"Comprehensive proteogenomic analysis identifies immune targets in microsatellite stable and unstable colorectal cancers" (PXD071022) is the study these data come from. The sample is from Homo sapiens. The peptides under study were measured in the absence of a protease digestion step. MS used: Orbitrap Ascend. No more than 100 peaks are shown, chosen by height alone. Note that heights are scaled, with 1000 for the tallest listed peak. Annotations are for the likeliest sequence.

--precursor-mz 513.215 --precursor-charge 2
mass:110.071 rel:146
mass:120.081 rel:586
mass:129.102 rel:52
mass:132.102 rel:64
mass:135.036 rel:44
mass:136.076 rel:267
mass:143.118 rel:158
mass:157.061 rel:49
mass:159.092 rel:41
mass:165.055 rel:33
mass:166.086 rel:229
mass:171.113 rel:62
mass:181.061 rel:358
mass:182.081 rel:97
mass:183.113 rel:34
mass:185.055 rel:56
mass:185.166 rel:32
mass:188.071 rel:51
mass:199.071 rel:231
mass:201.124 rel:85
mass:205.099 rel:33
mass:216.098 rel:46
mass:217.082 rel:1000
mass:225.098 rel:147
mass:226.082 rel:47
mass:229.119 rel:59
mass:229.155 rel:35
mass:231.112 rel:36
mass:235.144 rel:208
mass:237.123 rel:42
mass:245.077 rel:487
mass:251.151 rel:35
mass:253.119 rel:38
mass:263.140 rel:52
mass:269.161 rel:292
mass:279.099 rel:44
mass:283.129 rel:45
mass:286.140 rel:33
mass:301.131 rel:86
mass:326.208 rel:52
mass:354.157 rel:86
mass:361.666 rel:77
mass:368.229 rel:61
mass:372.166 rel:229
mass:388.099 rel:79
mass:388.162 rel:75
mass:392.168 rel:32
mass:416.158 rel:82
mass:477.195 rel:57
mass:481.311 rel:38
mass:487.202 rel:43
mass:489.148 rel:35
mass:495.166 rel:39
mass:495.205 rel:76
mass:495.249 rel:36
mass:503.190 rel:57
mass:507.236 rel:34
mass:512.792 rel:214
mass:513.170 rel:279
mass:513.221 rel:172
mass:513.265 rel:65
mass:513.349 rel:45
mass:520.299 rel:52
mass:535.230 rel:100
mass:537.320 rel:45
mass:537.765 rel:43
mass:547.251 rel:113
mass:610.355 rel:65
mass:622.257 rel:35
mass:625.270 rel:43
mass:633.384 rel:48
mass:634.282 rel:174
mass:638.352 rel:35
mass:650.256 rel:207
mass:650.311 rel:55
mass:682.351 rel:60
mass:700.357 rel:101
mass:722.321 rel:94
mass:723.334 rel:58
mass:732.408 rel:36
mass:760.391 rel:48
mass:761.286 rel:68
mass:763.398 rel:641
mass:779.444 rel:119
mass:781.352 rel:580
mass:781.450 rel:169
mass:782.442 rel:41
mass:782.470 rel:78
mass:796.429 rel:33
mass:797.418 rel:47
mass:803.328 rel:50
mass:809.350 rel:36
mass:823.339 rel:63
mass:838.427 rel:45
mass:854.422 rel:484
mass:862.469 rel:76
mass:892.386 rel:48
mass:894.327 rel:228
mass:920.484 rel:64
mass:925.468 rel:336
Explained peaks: y1 +L (132.102), y4 +HYD (547.251), y5 +S (634.282), y6 +F (781.352), b2 +DE (245.077), b7 (894.327), y2-H2O (229.119), y7-H2O (892.386), b6-H2O (761.286), a2 (217.082), internal FSH-H2O (354.157), internal FSH (372.166), internal SHY (388.162), internal HYD (416.158), internal SHYD (503.190), internal FSHY (535.230), immonium H (110.071), immonium F (120.081), immonium Y (136.076)
Best match: DEFSHYDL - 0.95
Molecular formula: C46H60N10O17
Monoisotopic mass: 1024.4138 Da
Share of listed intensity explained: 37%
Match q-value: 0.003
Precursor neutral mass: 1024.415 Da